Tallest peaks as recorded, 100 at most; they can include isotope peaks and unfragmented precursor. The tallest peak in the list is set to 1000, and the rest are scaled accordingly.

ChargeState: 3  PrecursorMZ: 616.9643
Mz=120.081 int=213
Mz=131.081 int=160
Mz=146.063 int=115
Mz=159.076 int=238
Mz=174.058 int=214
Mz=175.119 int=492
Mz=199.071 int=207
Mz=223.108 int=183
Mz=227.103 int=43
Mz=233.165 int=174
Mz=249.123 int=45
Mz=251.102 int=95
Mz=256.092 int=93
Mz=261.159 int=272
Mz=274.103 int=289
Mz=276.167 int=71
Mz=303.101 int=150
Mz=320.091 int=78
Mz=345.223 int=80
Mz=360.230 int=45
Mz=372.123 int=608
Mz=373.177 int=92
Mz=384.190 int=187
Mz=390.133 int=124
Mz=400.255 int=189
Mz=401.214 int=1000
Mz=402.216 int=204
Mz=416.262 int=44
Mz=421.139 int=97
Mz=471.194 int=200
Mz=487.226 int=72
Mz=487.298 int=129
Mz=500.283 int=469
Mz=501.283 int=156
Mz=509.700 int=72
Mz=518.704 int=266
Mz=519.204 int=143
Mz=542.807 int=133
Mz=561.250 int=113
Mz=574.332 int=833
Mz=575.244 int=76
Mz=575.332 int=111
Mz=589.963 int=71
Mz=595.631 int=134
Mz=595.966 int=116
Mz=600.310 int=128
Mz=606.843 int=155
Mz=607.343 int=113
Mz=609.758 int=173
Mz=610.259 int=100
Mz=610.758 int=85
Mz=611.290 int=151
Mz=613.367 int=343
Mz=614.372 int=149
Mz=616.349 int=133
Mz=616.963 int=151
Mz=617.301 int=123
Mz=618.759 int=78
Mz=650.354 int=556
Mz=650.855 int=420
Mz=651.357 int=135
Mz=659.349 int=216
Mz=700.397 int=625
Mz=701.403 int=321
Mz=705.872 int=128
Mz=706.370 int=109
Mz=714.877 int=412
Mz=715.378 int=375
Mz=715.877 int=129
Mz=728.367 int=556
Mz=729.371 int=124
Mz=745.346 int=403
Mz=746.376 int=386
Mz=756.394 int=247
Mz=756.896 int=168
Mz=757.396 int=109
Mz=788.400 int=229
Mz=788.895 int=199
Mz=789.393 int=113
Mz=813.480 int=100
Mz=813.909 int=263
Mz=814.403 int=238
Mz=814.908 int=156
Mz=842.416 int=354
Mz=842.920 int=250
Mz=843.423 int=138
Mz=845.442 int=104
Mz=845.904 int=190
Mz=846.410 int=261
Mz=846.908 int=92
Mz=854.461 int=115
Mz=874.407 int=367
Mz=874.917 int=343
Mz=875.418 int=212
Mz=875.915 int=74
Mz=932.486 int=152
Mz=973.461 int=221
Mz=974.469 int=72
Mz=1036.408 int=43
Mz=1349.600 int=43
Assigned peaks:
y1 +R: 175.119
y3 +PE: 401.214
y4 +V: 500.283
y5 +L: 613.367
y6 +S: 700.397
y7 +L: 813.480
y9²⁺ +RD: 542.807
y10²⁺ +Q: 606.843
y11²⁺ +S: 650.354
y12²⁺ +E: 714.877
y13²⁺ +M(+15.99): 788.400
y14²⁺ +D: 845.904
y15²⁺ +G: 874.407
b2 +TG: 159.076
b3 +D: 274.103
b4 +M(+15.99): 421.139
b9: 1036.408
b9²⁺: 518.704
b10²⁺ +L: 575.244
b11²⁺ +S: 618.759
b12 +L: 1349.600
y3-NH3: 384.190
y12-H2O²⁺: 705.872
y13-CH4SO²⁺: 756.394
y14-CH4SO²⁺: 813.909
y15-CH4SO²⁺: 842.416
b3-H2O: 256.092
b9-H2O²⁺: 509.700
b11-H2O²⁺: 609.758
a2: 131.081
precursor-CH4SO³⁺: 595.631
precursor-NH3³⁺: 611.290
precursor³⁺: 616.963
PE internal: 227.103
GDM(+15.99) internal: 320.091
SQRD internal: 487.226
y3 iso1: 402.216
y4 iso1: 501.283
b9²⁺ iso1: 519.204
precursor-CH4SO³⁺ iso1: 595.966
y10²⁺ iso1: 607.343
b11-H2O²⁺ iso1: 610.259
b11-H2O²⁺ iso2: 610.758
y5 iso1: 614.372
precursor³⁺ iso1: 617.301
y11²⁺ iso1: 650.855
y11²⁺ iso2: 651.357
y6 iso1: 701.403
y12-H2O²⁺ iso1: 706.370
y12²⁺ iso1: 715.378
y12²⁺ iso2: 715.877
y13-CH4SO²⁺ iso1: 756.896
y13-CH4SO²⁺ iso2: 757.396
y13²⁺ iso1: 788.895
y13²⁺ iso2: 789.393
y14-CH4SO²⁺ iso1: 814.403
y14-CH4SO²⁺ iso2: 814.908
y15-CH4SO²⁺ iso1: 842.920
y15-CH4SO²⁺ iso2: 843.423
y14²⁺ iso1: 846.410
y14²⁺ iso2: 846.908
Hits: {"TGDM(+15.99)ESQRDLSLVPER": "99%"}
PTMs: oxidation on M4
Chemical formula: C74H125N23O30S
Precursor error: +1.5 ppm
Protein: Tubulin-specific chaperone C (TBCC, Q15814)
Residues: 13-28

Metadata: Source organism: Homo sapiens. Proteolytic enzyme: trypsin. Precursors were fragmented using HCD.